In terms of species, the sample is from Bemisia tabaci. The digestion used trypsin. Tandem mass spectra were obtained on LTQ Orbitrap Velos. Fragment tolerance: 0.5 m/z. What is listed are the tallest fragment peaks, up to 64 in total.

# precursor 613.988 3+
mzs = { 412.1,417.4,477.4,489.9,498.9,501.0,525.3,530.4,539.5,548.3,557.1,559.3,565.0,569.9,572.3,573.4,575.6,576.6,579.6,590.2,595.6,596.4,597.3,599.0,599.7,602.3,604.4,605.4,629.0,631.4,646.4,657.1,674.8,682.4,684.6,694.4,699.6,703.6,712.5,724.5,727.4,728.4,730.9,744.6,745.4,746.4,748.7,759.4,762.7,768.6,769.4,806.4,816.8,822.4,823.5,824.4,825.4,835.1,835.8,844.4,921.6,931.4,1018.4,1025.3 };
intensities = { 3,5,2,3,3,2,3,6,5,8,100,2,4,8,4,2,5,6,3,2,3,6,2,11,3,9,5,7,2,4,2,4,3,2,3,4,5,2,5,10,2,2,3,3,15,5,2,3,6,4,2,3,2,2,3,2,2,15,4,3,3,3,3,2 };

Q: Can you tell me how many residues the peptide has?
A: Its length is 16 residues.

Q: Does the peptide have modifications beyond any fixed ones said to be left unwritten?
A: No, none.

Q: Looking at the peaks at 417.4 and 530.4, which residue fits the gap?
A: Measured gap 113.0 versus residue mass 113.1: a match to leucine or isoleucine (L/I).

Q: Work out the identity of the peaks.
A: 745.4 = y6, 530.4 = y4, 417.4 = y3, 746.4 = y6 isotope, 631.4 = y5, 694.4 = b6, 822.4 = b7

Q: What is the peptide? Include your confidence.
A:
#1 DKHEAIQSSVNTLIER, 99%

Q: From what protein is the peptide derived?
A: Enoyl reductase (ER) domain-containing protein (BEMITA_LOCUS11031, A0A9P0F530), residues 210 to 225.

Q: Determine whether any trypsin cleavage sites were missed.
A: 1 missed, following K2.

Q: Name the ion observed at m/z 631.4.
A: Identity of m/z 631.4: y5 - the last 5 residues (TLIER), charge 1+.

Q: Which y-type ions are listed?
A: y3, y4, y5 and y6.